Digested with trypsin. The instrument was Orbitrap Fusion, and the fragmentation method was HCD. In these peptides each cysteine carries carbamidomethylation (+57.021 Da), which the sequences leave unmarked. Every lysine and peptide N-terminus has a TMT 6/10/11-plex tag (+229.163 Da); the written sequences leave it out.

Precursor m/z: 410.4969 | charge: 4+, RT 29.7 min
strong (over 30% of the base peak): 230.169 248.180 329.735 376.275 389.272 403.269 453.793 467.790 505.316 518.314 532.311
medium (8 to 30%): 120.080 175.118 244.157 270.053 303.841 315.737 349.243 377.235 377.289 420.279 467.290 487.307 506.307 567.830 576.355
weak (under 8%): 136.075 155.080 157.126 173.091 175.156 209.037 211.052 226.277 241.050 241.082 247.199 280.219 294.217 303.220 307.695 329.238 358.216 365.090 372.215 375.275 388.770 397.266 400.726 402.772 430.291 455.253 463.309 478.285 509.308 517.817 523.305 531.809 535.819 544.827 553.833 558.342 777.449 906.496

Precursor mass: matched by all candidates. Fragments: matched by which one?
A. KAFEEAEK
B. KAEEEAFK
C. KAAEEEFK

Candidate A: KAFEEAEK.

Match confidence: confident, 99%
Ion assignments: immonium F = 120.08; cleaved tag = 230.17; y2-H2O++ = 244.16; b1++ = 294.22; b2++ = 329.74; y1+ = 376.28; b3++ = 403.27; b4++ = 467.79; y2-H2O+ = 487.31; y2+ = 505.32; b5-H2O++ = 523.31; b5++ = 532.31; y3-H2O+ = 558.34; b6++ = 567.83; y3+ = 576.36